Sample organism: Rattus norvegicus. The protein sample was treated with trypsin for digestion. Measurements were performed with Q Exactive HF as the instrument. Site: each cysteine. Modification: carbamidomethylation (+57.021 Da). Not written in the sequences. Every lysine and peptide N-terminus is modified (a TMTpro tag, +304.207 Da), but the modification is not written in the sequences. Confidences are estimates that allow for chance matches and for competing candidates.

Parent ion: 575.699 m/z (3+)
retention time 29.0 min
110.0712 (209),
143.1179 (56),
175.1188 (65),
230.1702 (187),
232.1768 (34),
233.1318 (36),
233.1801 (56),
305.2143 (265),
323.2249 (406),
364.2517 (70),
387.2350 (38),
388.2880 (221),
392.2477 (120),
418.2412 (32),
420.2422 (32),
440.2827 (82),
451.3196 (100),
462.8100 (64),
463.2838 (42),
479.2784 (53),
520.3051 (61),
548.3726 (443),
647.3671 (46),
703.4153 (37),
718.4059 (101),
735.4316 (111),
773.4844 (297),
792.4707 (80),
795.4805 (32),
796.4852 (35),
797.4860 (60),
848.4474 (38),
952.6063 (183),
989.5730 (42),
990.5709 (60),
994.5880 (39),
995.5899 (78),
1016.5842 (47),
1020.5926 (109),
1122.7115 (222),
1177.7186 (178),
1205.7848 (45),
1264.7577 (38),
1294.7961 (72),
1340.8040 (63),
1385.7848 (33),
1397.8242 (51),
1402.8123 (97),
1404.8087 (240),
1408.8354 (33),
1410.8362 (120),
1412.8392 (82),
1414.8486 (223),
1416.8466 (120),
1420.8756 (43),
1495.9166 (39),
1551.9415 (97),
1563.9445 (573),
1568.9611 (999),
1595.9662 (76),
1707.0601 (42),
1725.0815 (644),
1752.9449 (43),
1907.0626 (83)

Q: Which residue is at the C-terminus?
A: Lysine, written K.

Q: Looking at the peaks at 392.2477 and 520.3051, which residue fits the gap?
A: The observed gap, 128.0574, agrees with the residue mass of glutamine (Q), 128.0586.

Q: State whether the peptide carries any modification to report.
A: None.

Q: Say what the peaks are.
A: 451.3196 y1 | 548.3726 y2 | 773.4844 y4 | 1205.7848 y5 | 392.2477 b1 | 520.3051 b2 | 952.6063 b3 | 1177.7186 b5 | 364.2517 a1 | 1725.0815 precursor | 305.2143 whole tag

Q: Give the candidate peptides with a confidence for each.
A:
* SQKPQPK 0.99

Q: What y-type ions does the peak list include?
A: y1, y2, y4 and y5.